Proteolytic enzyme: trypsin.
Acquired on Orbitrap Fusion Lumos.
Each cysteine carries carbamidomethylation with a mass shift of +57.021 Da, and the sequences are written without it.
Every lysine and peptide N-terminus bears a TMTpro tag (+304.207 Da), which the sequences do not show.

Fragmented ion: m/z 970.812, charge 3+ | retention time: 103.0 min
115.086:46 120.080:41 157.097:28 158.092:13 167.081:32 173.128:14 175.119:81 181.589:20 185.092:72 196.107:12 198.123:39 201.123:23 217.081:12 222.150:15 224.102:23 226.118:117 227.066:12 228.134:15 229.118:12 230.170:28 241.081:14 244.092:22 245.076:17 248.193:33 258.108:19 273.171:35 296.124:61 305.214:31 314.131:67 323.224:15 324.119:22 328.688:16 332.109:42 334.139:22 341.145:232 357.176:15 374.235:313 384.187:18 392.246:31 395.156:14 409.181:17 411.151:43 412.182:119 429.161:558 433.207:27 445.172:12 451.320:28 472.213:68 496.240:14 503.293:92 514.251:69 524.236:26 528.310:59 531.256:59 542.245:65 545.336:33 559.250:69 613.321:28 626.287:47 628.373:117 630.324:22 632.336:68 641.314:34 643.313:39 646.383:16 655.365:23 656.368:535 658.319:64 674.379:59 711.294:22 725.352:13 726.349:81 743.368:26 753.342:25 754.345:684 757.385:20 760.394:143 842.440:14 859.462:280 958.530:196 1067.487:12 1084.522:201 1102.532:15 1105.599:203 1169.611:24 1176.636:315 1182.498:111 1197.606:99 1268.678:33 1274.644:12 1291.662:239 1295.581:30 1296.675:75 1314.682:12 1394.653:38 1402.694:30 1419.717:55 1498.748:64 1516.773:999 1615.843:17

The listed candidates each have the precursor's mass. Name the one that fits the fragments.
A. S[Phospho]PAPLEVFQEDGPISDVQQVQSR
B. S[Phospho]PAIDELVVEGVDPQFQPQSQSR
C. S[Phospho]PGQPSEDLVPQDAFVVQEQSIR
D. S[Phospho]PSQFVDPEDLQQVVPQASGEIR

C, that is, S[Phospho]PGQPSEDLVPQDAFVVQEQSIR.

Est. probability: 99%
Ion assignments: 120.080 imm. F | 157.097 PS-CO internal | 158.092 y1-NH3 | 167.081 PS-H2O internal | 173.128 SI-CO internal | 175.119 y1 | 185.092 PS internal | 198.123 QP-CO internal | 201.123 SI internal | 217.081 SE internal | 226.118 QP internal | 227.066 ED-H2O internal | 228.134 VQ internal | 229.118 DL internal | 244.092 QD internal | 245.076 ED internal | 258.108 QE internal | 305.214 tag ion | 332.109 SED internal | 334.139 DAF internal | 341.145 PQD internal | 357.176 VQE internal | 412.182 PQDA internal | 429.161 PSED internal | 433.207 DAFV internal | 472.213 b1 | 503.293 y4 | 528.310 b3-H3PO4 | 542.245 PSEDL internal | 559.250 PQDAF internal | 626.287 b3 | 632.336 y5 | 641.314 PSEDLV internal | 656.368 b4-H3PO4 | 658.319 PQDAFV internal | 726.349 a4 | 743.368 y6-NH3 | 754.345 b4 | 760.394 y6 | 842.440 y7-NH3 | 859.462 y7 | 958.530 y8 | 1084.522 b8-H3PO4 | 1105.599 y9 | 1176.636 y10 | 1182.498 b8 | 1197.606 b9-H3PO4 | 1274.644 y11-NH3 | 1291.662 y11 | 1295.581 b9 | 1296.675 b10-H3PO4 | 1394.653 b10 | 1402.694 y12-NH3 | 1419.717 y12 | 1516.773 y13 | 1615.843 y14